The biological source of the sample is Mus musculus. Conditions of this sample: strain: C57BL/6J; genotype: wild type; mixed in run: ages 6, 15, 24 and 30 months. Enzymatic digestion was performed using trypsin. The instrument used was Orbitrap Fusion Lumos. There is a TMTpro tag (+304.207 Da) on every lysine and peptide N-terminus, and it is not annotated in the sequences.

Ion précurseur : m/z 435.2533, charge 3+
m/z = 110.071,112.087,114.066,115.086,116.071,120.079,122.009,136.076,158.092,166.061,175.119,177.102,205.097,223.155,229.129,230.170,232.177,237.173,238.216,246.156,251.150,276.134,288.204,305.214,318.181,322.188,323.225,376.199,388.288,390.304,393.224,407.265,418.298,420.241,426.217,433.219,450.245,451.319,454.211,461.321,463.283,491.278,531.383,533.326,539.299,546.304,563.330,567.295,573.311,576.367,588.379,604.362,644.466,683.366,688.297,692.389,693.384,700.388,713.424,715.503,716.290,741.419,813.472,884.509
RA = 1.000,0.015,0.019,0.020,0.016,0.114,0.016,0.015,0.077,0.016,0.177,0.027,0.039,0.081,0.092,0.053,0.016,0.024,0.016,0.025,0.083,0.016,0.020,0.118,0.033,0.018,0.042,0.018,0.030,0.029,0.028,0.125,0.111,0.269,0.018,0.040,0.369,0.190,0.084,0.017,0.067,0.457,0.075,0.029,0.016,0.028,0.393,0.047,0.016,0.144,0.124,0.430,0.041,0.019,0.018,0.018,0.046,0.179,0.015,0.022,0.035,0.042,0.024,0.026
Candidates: {"DALHLGFAR": 0.99}
PTMs: only the fixed ones
Calculated monoisotopic mass: 1302.7369 Da
Intensity explained: 77%
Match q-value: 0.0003
Protein: mRNA decay activator protein ZFP36L2 (Zfp36l2, P23949)
Taxon: Mus musculus
Observed mass: 1302.738 Da
Order not fixed by the main ion series: none
Matched peaks: 175.119 y1; 246.156 y2; 393.224 y3; 450.245 y4; 563.330 y5; 700.388 y6; 813.472 y7; 884.509 y8; 420.241 b1; 491.278 b2; 604.362 b3; 741.419 b4; 158.092 y1-NH3; 229.129 y2-NH3; 376.199 y3-NH3; 433.219 y4-NH3; 546.304 y5-NH3; 683.366 y6-NH3; 463.283 a2; 576.367 a3; 713.424 a4; 177.102 int. GF-CO; 205.097 int. GF; 223.155 int. LH-CO; 251.150 int. LH; 276.134 int. GFA; 318.181 int. LGF; 322.188 int. ALH; 110.071 imm H; 112.087 imm R-NH3; 120.079 imm F; 305.214 intact tag